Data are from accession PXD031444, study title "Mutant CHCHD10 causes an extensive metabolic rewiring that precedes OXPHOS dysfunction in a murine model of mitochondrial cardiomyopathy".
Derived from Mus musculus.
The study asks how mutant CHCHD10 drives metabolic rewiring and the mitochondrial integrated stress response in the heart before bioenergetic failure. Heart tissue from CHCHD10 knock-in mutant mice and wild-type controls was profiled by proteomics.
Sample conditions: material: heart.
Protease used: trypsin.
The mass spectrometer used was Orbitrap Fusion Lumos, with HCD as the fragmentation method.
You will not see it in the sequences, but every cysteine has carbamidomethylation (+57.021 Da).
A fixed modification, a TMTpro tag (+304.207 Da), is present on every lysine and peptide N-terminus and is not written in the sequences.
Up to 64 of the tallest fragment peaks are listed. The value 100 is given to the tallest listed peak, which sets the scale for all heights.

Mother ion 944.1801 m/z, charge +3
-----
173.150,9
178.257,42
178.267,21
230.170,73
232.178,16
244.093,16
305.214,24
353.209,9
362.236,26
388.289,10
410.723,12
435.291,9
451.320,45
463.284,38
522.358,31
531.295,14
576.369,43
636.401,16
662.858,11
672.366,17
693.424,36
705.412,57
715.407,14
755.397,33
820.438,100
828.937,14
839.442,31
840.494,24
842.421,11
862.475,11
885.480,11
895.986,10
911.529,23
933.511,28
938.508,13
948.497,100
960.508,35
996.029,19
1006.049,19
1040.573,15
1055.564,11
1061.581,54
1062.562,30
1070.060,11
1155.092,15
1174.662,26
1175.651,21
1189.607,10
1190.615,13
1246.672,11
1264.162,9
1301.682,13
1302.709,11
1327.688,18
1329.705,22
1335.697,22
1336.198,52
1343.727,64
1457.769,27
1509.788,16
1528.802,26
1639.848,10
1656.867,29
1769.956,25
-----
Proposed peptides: {"GTLEDQIIQANPALEAFGNAK with a sodium ion in place of a proton (+21.982 Da) (unlocalised)": "probable"}
Measured neutral mass: 2829.518 Da
Fragment annotation:
244.093 → internal-DQ
305.214 → intact tag
362.236 → b1
435.291 → a2
451.320 → y1
463.284 → b2
522.358 → y2
576.369 → b3
636.401 → y3
672.366 → y10^2+
693.424 → y4
705.412 → b4
820.438 → b5
828.937 → y13^2+
840.494 → y5
885.480 → y14^2+
911.529 → y6
933.511 → y15-NH3^2+
938.508 → p-NH3^3+
948.497 → b6
1006.049 → y16^2+
1061.581 → b7
1062.562 → y7
1174.662 → b8
1246.672 → y9
1343.727 → y10
1457.769 → y11
1528.802 → y12
1639.848 → y13-NH3
1656.867 → y13
1769.956 → y14